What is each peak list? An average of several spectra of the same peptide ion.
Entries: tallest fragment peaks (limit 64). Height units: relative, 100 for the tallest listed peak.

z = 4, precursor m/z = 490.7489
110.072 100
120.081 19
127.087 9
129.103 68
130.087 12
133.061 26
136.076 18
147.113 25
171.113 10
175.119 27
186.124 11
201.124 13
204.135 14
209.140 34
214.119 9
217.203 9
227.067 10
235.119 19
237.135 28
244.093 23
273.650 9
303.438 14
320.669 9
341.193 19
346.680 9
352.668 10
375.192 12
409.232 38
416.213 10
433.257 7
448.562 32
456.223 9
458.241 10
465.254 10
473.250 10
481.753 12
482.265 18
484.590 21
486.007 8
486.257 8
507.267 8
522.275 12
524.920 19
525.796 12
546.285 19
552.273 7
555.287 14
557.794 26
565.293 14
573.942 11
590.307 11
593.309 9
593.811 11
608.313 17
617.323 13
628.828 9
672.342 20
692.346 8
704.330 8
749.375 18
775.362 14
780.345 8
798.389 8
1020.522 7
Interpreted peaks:
  110.072 Imm-H
  129.103 y1-H2O
  130.087 y1-NH3
  147.113 y1
  214.119 int AAA
  352.668 b6^2
  433.257 y8-CH4SO^2
  465.254 y8^2
  522.275 y9^2
  525.796 y10-CH4SO^2
  557.794 y10^2
  593.309 y11^2
  593.811 y11^2 13C
  628.828 y12^2
  704.330 b6
  775.362 b7
Best match: LKAEDM(ox)AAANAM(ox)ASHLRK (90%)
Mods: oxidation on M6 and oxidation on M12 | Monoisotopic mass: 1958.9666 Da | Matched intensity: 32% | Cleavages seen: 6 of 17 | Protein match: Cysteine--tRNA ligase (cysS, P21888) | Species: Escherichia coli

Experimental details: Taxonomy: Escherichia coli. The fragments were produced by HCD.